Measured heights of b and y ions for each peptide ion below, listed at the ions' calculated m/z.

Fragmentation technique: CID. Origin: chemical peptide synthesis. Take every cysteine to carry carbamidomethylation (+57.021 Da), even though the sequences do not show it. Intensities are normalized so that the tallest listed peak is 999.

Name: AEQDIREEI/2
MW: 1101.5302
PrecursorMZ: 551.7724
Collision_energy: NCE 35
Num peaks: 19
201.087 190 b2
261.145 20 y2
329.146 100 b3
330.190 20 y5(2+)
357.182 20 b6(2+)
390.187 40 y3
421.704 60 b7(2+)
444.173 140 b4
451.733 709 y7(2+)
486.225 999 b8(2+)
516.254 50 y8(2+)
546.288 280 y4
557.257 30 b5
659.372 170 y5
713.358 190 b6
774.399 360 y6
842.400 150 b7
902.458 370 y7
971.443 280 b8

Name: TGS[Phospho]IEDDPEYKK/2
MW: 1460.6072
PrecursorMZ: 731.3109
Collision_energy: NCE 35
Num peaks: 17
438.271 40 y3
439.159 10 b4
567.314 10 y4
568.201 20 b5
568.777 60 y9(2+)
652.276 60 y10(2+)
664.366 400 y5
680.787 20 y11(2+)
683.228 999 b6
779.393 80 y6
798.255 110 b7
894.420 40 y7
895.308 20 b8
1023.463 70 y8
1024.351 30 b9
1136.547 20 y9
1315.509 10 b11

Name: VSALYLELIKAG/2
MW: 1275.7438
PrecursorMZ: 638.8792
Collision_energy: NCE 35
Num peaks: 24
258.145 20 b3
275.171 280 y3
371.229 50 b4
372.237 10 y7(2+)
388.255 60 y4
453.768 10 y8(2+)
501.340 100 y5
510.310 30 y9(2+)
534.292 150 b5
545.829 60 y10(2+)
565.845 320 b10(2+)
589.345 30 y11(2+)
601.363 589 b11(2+)
630.382 160 y6
647.376 250 b6
743.466 120 y7
776.419 130 b7
889.503 190 b8
906.529 130 y8
1002.587 999 b9
1019.614 30 y9
1090.651 30 y10
1130.682 250 b10
1177.683 10 y11

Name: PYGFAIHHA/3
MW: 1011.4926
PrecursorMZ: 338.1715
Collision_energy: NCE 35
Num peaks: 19
182.590 100 y3(2+)
227.114 250 y2
239.132 320 y4(2+)
261.123 170 b2
274.651 360 y5(2+)
318.145 60 b3
348.185 60 y6(2+)
364.173 939 y3
376.696 559 y7(2+)
393.700 50 b7(2+)
458.227 999 y8(2+)
462.230 370 b8(2+)
465.213 350 b4
477.257 370 y4
536.250 779 b5
548.294 180 y5
649.334 30 b6
695.362 10 y6
752.384 20 y7

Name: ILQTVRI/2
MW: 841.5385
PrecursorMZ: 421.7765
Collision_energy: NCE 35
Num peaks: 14
132.102 20 y1
227.175 420 b2
288.203 70 y2
308.692 220 y5(2+)
355.234 180 b3
356.229 310 b6(2+)
365.235 70 y6(2+)
387.271 70 y3
456.282 30 b4
488.319 360 y4
555.350 20 b5
616.378 999 y5
711.451 80 b6
729.462 60 y6

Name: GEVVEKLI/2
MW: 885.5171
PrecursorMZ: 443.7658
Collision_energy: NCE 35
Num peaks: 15
132.102 133 y1
187.071 400 b2
245.186 200 y2
286.140 466 b3
350.734 533 y6(2+)
373.281 133 y3
378.219 266 b7(2+)
385.208 333 b4
415.255 533 y7(2+)
502.324 466 y4
514.251 200 b5
601.392 932 y5
642.346 266 b6
700.460 599 y6
755.430 999 b7

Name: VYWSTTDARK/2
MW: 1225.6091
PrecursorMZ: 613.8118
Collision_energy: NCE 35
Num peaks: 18
263.139 130 b2
303.214 20 y2
346.190 20 y6(2+)
374.251 260 y3
389.706 20 y7(2+)
449.218 90 b3
482.746 999 y8(2+)
489.278 90 y4
536.250 50 b4
540.759 20 b9(2+)
564.278 370 y9(2+)
590.326 210 y5
691.373 280 y6
778.405 599 y7
853.373 70 b7
964.485 490 y8
1080.511 60 b9
1127.548 10 y9

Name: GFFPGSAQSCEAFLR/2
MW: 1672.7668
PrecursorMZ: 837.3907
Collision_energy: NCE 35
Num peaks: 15
435.271 20 y3
506.240 20 b5
661.812 999 y12(2+)
664.309 30 b7
735.346 240 y13(2+)
792.367 20 b8
795.382 20 y6
882.414 50 y7
1010.472 40 y8
1081.510 30 y9
1168.473 20 b11
1225.563 10 y11
1239.510 20 b12
1322.616 90 y12
1499.662 20 b14

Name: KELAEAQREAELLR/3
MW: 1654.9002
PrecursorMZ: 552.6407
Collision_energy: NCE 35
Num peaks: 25
175.119 20 y1
258.145 20 b2
288.203 10 y2
371.229 20 b3
385.706 20 b7(2+)
401.287 70 y3
442.266 10 b4
443.759 20 y7(2+)
463.756 10 b8(2+)
507.788 40 y8(2+)
530.330 40 y4
543.307 130 y9(2+)
563.796 20 b10(2+)
571.309 30 b5
601.367 30 y5
607.828 90 y10(2+)
628.318 40 b11(2+)
642.346 10 b6
643.347 220 y11(2+)
684.859 50 b12(2+)
699.889 779 y12(2+)
730.409 20 y6
741.402 20 b13(2+)
764.410 999 y13(2+)
770.404 30 b7

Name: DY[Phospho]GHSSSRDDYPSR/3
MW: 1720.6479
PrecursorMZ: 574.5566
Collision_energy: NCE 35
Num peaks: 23
175.119 45 y1
261.637 15 y4(2+)
262.151 30 y2
359.064 318 b2
416.085 91 b3
454.715 227 y7(2+)
485.674 106 b8(2+)
498.231 136 y8(2+)
522.267 953 y4
541.747 969 y9(2+)
543.188 515 b9(2+)
553.144 500 b4
585.263 908 y10(2+)
600.701 620 b10(2+)
637.294 136 y5
640.176 91 b5
653.792 363 y11(2+)
682.233 999 b11(2+)
727.208 30 b6
730.759 45 b12(2+)
752.321 121 y6
774.275 61 b13(2+)
803.818 30 y13(2+)

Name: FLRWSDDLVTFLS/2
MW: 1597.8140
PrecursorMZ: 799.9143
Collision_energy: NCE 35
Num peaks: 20
261.160 10 b2
366.202 20 y3
417.261 40 b3
467.250 80 y4
566.318 50 y5
603.340 30 b4
617.317 120 b10(2+)
669.838 20 y11(2+)
679.403 20 y6
690.851 659 b11(2+)
726.380 20 y12(2+)
747.393 999 b12(2+)
805.399 20 b6
920.426 30 b7
996.488 20 y9
1033.510 70 b8
1132.579 360 b9
1182.568 20 y10
1233.626 150 b10
1380.695 130 b11

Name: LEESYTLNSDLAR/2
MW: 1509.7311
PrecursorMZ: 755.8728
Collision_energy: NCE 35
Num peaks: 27
243.134 140 b2
246.156 70 y2
359.240 90 y3
372.177 140 b3
394.717 30 y7(2+)
445.241 40 y8(2+)
459.209 80 b4
474.267 160 y4
526.772 20 y9(2+)
561.299 370 y5
570.288 10 y10(2+)
622.272 180 b5
634.810 230 y11(2+)
675.342 829 y6
699.331 50 y12(2+)
723.320 130 b6
788.426 529 y7
836.404 130 b7
889.474 999 y8
950.447 60 b8
1037.479 30 b9
1052.537 250 y9
1139.569 280 y10
1152.505 50 b10
1265.590 30 b11
1268.612 240 y11
1336.627 40 b12

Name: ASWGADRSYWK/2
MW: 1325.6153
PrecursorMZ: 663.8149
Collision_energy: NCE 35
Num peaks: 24
333.192 257 y2
345.156 27 b3
370.198 27 y5(2+)
402.177 27 b4
427.711 40 y6(2+)
463.230 67 y7(2+)
473.214 40 b5
491.741 216 y8(2+)
496.255 67 y3
497.723 40 b9(2+)
583.287 122 y4
584.780 999 y9(2+)
588.241 203 b6
590.762 149 b10(2+)
628.296 378 y10(2+)
739.389 742 y5
744.342 135 b7
831.374 122 b8
854.416 230 y6
925.453 175 y7
982.474 635 y8
994.438 999 b9
1168.553 67 y9
1180.517 932 b10

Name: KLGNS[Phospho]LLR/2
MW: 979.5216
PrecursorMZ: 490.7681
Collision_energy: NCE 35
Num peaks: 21
175.119 609 y1
207.129 100 b4(2+)
242.186 290 b2
284.646 30 y4(2+)
288.203 300 y2
290.628 40 b5(2+)
299.208 60 b3
341.668 80 y5(2+)
347.170 70 b6(2+)
370.179 60 y6(2+)
401.287 420 y3
403.712 80 b7(2+)
413.251 180 b4
426.721 190 y7(2+)
568.285 110 y4
580.249 80 b5
682.328 90 y5
693.333 100 b6
739.350 999 y6
806.417 310 b7
852.434 649 y7